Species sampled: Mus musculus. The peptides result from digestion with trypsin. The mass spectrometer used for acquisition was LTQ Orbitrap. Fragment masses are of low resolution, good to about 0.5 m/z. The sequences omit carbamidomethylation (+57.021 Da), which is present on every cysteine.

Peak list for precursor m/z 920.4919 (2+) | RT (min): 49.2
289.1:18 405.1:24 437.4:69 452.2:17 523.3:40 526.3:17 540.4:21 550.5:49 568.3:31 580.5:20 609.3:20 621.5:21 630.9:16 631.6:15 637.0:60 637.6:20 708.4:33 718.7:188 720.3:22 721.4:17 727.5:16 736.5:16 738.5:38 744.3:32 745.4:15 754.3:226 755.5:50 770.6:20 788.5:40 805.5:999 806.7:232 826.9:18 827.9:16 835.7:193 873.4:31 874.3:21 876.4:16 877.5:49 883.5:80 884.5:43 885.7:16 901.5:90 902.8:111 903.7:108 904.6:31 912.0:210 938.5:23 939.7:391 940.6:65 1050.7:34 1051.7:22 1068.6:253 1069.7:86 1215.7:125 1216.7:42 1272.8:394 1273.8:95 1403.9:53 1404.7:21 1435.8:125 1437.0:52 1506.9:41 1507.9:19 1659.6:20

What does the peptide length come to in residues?
16 residues in total.

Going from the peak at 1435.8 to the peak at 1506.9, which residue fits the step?
Subtraction gives 71.1, which matches the residue mass of alanine (A) (71.0).

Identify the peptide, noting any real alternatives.
GIYAYGFEK(+6.02)PSAIQQR(+6.02) - 0.99

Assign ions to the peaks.
y3 (437.4), y5 (621.5), y6 (708.4), y7 (805.5), y8 (939.7), y9 (1068.6), y10 (1215.7), y11 (1272.8), y12 (1435.8), y12²⁺ (718.7), y13 (1506.9), y13²⁺ (754.3), y14²⁺ (835.7), b4 (405.1), b5 (568.3), b8 (901.5), b13 (1403.9), y7-NH3 (788.5), y9-H2O (1050.7), b8-H2O (883.5), a5 (540.4), a7 (744.3), y7 iso1 (806.7), b8-H2O iso1 (884.5), y8 iso1 (940.6), y9 iso1 (1069.7), y10 iso1 (1216.7), y11 iso1 (1273.8), b13 iso1 (1404.7), y12 iso1 (1437.0), y13 iso1 (1507.9)

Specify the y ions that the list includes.
y3, y5, y6, y7, y8, y9, y10, y11, y12, y13 and y14.